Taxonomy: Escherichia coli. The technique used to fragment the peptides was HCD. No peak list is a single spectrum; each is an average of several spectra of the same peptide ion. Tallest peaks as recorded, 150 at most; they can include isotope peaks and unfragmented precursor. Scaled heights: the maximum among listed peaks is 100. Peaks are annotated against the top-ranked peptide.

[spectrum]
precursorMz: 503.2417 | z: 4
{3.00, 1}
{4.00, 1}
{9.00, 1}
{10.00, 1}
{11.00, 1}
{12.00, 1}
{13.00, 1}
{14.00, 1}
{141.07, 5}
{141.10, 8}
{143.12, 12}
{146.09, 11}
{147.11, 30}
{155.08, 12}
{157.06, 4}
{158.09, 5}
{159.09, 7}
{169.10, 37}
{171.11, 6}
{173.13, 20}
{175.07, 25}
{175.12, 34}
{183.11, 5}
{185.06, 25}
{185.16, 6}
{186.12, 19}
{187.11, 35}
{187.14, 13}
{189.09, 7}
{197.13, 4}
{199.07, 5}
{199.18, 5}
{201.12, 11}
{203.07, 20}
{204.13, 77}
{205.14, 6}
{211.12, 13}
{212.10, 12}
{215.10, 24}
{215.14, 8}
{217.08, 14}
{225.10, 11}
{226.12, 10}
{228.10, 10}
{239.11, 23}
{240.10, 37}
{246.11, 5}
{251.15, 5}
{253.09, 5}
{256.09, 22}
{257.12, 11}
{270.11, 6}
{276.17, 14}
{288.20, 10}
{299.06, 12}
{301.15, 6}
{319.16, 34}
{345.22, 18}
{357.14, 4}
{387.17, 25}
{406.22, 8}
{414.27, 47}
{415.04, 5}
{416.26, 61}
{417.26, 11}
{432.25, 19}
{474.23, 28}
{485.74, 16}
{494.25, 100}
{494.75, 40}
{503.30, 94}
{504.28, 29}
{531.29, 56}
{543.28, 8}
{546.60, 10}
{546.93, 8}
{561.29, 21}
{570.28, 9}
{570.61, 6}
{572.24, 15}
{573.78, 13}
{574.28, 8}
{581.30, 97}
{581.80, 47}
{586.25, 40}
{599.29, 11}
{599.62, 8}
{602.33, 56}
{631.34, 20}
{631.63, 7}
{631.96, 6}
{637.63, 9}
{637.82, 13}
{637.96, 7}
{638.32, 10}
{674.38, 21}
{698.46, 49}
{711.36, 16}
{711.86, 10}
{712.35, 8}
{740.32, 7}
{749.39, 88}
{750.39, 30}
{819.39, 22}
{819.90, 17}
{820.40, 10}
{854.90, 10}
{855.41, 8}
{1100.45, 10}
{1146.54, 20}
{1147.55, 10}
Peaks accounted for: 147.11 y1; 186.12 y2-H2O; 187.11 a2; 204.13 y2; 205.14 y2 isotope; 215.10 b2; 228.10 int. SAS-H2O; 246.11 int. SAS; 301.15 y3-H2O; 319.16 y3; 406.22 y7++; 432.25 y4; 543.28 y5-H2O; 546.60 y14+++; 546.93 y14+++ isotope; 561.29 y5; 570.28 y15+++; 570.61 y15+++ isotope; 573.78 y10++; 574.28 y10++ isotope; 599.29 y16+++; 599.62 y16+++ isotope; 637.63 y17+++; 637.82 y11++; 637.96 y17+++ isotope; 638.32 y11++ isotope; 674.38 y6; 711.36 y12++; 711.86 y12++ isotope; 819.39 y14++; 819.90 y14++ isotope; 820.40 y14++ 2nd isotope; 854.90 y15++; 855.41 y15++ isotope; 1146.54 y10; 1147.55 y10 isotope
Possible identities: {"VDSASEFKGYDHLELN(+0.98)GK": "confident"}
Elemental formula: C88H132N22O32 | Bonds covered: 14 of 17 | Protein: Alanine--tRNA ligase (alaS, P00957) | Protein positions: 452-469 | Species: Escherichia coli | Order not shown by the fragments: S5-E6, G9-D11